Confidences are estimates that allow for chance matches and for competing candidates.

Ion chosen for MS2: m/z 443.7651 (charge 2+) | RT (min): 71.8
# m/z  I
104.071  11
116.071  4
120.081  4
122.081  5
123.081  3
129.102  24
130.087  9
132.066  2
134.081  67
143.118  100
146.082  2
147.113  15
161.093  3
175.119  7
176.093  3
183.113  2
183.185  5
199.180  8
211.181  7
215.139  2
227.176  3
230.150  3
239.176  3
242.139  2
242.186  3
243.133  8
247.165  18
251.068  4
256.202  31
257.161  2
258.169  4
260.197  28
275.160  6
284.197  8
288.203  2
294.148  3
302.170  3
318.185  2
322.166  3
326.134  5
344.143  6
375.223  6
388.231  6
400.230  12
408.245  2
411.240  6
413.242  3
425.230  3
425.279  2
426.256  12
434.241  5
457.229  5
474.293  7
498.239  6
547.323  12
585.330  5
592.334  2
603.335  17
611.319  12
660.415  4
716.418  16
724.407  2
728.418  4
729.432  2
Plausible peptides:
1) [Carbamidomethyl]-ILEVDLK - about even
2) [Carbamidomethyl]-LLEVDLK - about even
Mass alone cannot separate the I and L versions.
Matched peaks (first sequence):
ion	m/z
y(1) +K	147.11
y(2) +L	260.20
y(3) +D	375.22
y(4) +V	474.29
y(5) +E	603.34
y(5)^2	302.17
y(6) +L	716.42
b(2) +[Carbamidomethyl]-IL	284.20
b(3) +E	413.24
y(1)-18	129.10
y(1)-17	130.09
y(2)-18	242.19
y(5)-18	585.33
a(1)	143.12
a(2)	256.20
LE-28 internal	215.14
LE internal	243.13
EVD-18 internal	326.13
EVD internal	344.14
LEVD internal	457.23

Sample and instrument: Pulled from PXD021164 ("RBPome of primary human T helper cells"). The biological source of the sample is Homo sapiens. The study maps RNA-binding proteins (the RBPome) of primary T helper cells by UV crosslinking followed by oligo-dT RNA interactome capture and orthogonal organic phase separation. This human RNA interactome capture subset compares UV-crosslinked with non-crosslinked CD4+ T cell blasts cultured under TH0 conditions from separate donors, plus one induced regulatory T cell sample. The sample: material: CD4+ T helper cells (TH0 culture); treatment: UV crosslinking; extract: oligo-dT RNA interactome capture eluate, RNase treated. Enzyme: trypsin. MS/MS on Q Exactive HF, fragmentation by HCD.